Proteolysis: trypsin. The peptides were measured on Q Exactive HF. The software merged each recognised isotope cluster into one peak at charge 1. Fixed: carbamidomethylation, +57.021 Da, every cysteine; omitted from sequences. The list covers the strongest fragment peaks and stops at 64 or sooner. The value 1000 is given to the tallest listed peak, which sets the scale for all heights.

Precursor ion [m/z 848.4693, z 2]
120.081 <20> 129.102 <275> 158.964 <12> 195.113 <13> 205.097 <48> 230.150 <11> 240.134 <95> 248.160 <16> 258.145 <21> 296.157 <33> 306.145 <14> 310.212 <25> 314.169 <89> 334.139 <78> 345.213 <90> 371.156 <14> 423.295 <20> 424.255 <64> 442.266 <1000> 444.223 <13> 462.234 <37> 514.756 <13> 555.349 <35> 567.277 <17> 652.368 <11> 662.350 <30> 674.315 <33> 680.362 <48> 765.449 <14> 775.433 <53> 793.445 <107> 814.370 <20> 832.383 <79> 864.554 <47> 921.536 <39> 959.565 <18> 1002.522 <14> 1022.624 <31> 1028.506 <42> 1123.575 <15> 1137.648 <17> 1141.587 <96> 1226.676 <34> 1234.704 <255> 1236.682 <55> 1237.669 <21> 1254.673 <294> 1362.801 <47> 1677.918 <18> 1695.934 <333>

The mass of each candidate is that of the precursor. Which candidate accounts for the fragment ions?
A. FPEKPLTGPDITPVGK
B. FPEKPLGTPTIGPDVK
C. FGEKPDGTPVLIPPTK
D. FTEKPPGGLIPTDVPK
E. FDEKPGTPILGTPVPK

Choice C (FGEKPDGTPVLIPPTK). b and y ions matched in the spectrum: 0 for A, 0 for B, 18 for C, 1 for D and 2 for E.

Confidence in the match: 99%
What each peak is: 120.081 -> imm(F) | 129.102 -> y1-H2O | 195.113 -> PP internal | 205.097 -> b2 | 230.150 -> y2-H2O | 240.134 -> EK-H2O internal | 248.160 -> y2 | 258.145 -> EK internal | 306.145 -> a3 | 310.212 -> PVL internal | 334.139 -> b3 | 345.213 -> y3 | 371.156 -> PDGT internal | 423.295 -> PVLI internal | 424.255 -> y4-H2O | 442.266 -> y4 | 444.223 -> b4-H2O | 462.234 -> b4 | 514.756 -> b10(2+) | 555.349 -> y5 | 567.277 -> PDGTPV internal | 674.315 -> b6 | 814.370 -> b8-H2O | 832.383 -> b8 | 864.554 -> y8 | 1022.624 -> y10 | 1028.506 -> b10 | 1123.575 -> b11-H2O | 1137.648 -> y11 | 1141.587 -> b11 | 1226.676 -> a12 | 1234.704 -> y12 | 1254.673 -> b12 | 1362.801 -> y13 | 1695.934 -> p